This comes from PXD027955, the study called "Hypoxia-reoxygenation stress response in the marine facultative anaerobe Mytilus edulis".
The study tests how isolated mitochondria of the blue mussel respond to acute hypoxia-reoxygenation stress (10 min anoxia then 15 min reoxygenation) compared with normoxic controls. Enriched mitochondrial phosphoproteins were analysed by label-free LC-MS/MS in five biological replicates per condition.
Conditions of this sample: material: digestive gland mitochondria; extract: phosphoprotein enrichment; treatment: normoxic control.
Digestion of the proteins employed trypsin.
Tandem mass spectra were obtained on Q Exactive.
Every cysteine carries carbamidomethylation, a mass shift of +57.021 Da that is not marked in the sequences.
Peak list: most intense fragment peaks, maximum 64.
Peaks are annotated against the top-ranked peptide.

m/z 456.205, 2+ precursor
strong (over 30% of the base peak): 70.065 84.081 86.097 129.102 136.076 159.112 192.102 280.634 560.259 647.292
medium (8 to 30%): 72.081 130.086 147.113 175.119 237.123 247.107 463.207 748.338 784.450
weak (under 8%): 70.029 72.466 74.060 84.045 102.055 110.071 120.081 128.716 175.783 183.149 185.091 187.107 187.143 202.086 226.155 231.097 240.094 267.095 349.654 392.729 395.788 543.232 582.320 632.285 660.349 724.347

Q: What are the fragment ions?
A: 70.065: immonium P, 74.060: immonium T, 84.045: immonium Q-NH3, 136.076: immonium Y, 175.119: y1, 185.091: SP internal, 237.123: a2, 247.107: b2-H2O, 280.634: y4++, 463.207: y3, 543.232: y4-NH3, 560.259: y4, 647.292: y5, 748.338: y6

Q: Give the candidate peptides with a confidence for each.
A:
* YTSPCQR (confidence 98%)

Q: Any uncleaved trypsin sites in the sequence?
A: Count: 0.

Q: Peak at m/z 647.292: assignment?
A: Peak at m/z 647.292, assigned y5: the last 5 residues (SPCQR), charge 1+.

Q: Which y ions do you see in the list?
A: y1, y3, y4, y5 and y6.